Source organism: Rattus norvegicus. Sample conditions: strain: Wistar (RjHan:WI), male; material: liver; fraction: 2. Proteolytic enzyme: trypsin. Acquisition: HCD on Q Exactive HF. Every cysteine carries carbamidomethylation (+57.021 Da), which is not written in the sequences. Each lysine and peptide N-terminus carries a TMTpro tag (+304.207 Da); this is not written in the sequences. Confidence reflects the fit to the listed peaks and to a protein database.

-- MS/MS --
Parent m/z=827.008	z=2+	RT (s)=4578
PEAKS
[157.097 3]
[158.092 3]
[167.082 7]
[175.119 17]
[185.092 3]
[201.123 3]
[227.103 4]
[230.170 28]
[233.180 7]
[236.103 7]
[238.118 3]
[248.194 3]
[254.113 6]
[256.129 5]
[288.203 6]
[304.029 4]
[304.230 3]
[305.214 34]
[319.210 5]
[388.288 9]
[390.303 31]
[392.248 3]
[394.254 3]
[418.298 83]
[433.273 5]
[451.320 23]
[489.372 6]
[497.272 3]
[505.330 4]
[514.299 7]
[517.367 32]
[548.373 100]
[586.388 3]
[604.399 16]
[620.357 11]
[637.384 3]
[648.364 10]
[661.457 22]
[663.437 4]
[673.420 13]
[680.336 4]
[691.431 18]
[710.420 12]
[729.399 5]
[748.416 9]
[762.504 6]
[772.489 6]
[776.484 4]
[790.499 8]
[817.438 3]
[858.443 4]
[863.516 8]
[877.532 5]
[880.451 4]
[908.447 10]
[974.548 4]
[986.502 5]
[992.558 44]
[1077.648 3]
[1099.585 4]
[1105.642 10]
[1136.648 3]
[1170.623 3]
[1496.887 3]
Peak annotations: 451.320 -> y1 +K | 548.373 -> y2 +P | 661.457 -> y3 +L | 776.484 -> y4 +D | 863.516 -> y5 +S | 1136.648 -> y8 +SSV | 418.298 -> b1 +L | 517.367 -> b2 +V | 604.399 -> b3 +S | 691.431 -> b4 +S | 790.499 -> b5 +V | 877.532 -> b6 +S | 992.558 -> b7 +D | 1105.642 -> b8 +L | 586.388 -> b3-H2O | 673.420 -> b4-H2O | 772.489 -> b5-H2O | 974.548 -> b7-H2O | 390.303 -> a1 | 489.372 -> a2 | 663.437 -> a4 | 762.504 -> a5 | 1077.648 -> a8 | 305.214 -> tag ion
Best hit: LVSSVSDLPK, probability 99%
Modified residues: only the fixed ones | Elemental formula: C62[13C]14H131N13[15N]4O22 | Calculated monoisotopic mass: 1652.0006 Da | Intensity explained: 67% | Cleavages seen: 9 of 9 | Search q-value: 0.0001 | Organism: Rattus norvegicus | Stretches of unproven order: none